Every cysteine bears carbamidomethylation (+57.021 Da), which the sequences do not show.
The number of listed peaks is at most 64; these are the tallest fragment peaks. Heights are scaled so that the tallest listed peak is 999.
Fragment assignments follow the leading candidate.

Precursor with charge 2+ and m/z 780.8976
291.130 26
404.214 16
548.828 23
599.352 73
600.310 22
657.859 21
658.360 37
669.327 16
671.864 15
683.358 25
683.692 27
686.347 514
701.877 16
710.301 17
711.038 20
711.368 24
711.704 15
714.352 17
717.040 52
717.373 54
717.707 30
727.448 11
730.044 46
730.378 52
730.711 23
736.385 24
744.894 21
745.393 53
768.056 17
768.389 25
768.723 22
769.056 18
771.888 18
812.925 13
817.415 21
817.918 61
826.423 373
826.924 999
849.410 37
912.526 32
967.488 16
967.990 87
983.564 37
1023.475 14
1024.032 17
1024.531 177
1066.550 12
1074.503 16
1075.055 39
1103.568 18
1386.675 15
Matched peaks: [(599.352, "y5"), (727.448, "y6 +K"), (912.526, "y8 +QG"), (983.564, "y9 +A"), (548.828, "y10++ +L"), (671.864, "y12++ +MD"), (1386.675, "b13"), (771.888, "parent-H2O++")]
Leading candidate: SMMDLAQGKPVLDR (90%)
Modified residues: none; Formula: C65H113N19O21S2; Calculated monoisotopic mass: 1559.7800 Da; Precursor mass error: +0.4 ppm; Explained intensity: 7%; Backbone bonds with an ion: 7 of 13; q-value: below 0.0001; Precursor neutral mass: 1559.781 Da

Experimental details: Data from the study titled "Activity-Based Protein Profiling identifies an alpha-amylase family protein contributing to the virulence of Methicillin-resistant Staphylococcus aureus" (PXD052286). Sample: Staphylococcus aureus. Sample conditions: strain: USA300 JE2; material: cells; medium: tryptic soy agar with 100 mM MgCl2; time: 24 h growth; extract: streptavidin enrichment of probe-labelled proteins. Protein digestion was performed with trypsin. Precursors were fragmented using CID; instrument: LTQ Orbitrap.